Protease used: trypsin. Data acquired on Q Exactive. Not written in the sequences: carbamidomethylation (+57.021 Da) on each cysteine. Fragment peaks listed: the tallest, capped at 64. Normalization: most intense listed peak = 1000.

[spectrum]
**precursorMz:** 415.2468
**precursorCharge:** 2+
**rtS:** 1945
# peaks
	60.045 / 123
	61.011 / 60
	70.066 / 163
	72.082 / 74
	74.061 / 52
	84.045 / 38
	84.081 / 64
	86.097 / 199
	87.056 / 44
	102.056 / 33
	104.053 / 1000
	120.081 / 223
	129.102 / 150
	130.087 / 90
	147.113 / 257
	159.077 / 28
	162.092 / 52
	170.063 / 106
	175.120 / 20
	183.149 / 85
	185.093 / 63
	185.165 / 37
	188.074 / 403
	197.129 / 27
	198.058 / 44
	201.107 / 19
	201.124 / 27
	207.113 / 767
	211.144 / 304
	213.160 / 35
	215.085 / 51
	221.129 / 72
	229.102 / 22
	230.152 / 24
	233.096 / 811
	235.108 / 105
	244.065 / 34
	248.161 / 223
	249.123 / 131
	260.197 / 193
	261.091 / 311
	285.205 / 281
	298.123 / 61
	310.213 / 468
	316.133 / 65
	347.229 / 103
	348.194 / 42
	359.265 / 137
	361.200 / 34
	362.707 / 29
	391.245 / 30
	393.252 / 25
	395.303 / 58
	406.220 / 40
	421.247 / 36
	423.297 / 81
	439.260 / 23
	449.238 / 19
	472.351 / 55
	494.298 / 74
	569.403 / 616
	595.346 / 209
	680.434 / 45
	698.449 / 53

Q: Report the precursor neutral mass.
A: Using (m/z − 1.00728) × 2, the mass is 828.479 Da.

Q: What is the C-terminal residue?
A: Residue: lysine (K).

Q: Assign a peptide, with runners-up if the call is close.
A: MEPLVIK, probability 99%

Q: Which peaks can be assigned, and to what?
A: immonium P (70.066), immonium V (72.082), immonium E-H2O (84.045), immonium K-NH3 (84.081), immonium L/I (86.097), immonium E (102.056), immonium M (104.053), y_1-H2O (129.102), y_1-NH3 (130.087), y_1 (147.113), internal PL-CO (183.149), internal LV-CO (185.165), internal PL (211.144), internal LV (213.160), a_2 (233.096), y_2 (260.197), b_2 (261.091), y_5(2+) (285.205), internal PLV (310.213), y_3 (359.265), internal PLVI (423.297), internal EPLV (439.260), y_4 (472.351), y_5 (569.403), y_6-H2O (680.434), y_6 (698.449)

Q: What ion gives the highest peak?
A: The peak at m/z 104.053 belongs to immonium M, i.e. the immonium ion of methionine.

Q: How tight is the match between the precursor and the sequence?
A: m/z (calc) = 415.2462; error = +1.4 ppm.

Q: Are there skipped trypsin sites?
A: No missed cleavages.

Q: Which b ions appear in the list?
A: b2.